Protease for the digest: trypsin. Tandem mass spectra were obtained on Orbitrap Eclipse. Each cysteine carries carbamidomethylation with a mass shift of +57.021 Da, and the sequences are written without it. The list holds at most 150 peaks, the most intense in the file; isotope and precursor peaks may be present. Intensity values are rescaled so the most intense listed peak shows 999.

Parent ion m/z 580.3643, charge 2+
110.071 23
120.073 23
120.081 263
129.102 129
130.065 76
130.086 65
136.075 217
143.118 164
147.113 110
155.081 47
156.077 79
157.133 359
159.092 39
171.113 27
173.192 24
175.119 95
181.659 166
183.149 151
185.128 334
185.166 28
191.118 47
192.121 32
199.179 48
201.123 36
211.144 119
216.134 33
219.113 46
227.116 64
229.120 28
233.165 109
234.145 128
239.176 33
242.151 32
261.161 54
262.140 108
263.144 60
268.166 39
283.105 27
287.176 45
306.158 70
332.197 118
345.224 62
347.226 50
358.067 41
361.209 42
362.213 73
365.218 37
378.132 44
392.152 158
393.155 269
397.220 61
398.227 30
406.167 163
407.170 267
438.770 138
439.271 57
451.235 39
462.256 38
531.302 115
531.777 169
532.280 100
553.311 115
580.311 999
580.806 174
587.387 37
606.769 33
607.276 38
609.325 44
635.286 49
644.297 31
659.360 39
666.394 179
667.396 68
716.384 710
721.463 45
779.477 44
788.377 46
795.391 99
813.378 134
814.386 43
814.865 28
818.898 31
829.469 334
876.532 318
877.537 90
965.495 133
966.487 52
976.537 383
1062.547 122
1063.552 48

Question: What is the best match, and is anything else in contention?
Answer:
1. ALVPILGVGLAH: 0.99

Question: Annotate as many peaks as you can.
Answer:
| m/z | ion |
|---|---|
| 110.071 | immonium H |
| 156.077 | y1+ |
| 157.133 | a2+ |
| 185.128 | b2+ |
| 227.116 | y2+ |
| 242.151 | internal-GLA |
| 397.220 | y4+ |
| 398.227 | y4+ isotope |
| 438.770 | y9++ |
| 439.271 | y9++ isotope |
| 553.311 | y6+ |
| 666.394 | y7+ |
| 667.396 | y7+ isotope |
| 779.477 | y8+ |
| 876.532 | y9+ |
| 877.537 | y9+ isotope |

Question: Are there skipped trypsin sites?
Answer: Zero missed sites.

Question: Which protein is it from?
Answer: ESX-3 secretion-associated protein EspG3 (espG3, P9WJC7), residues 143 to 154.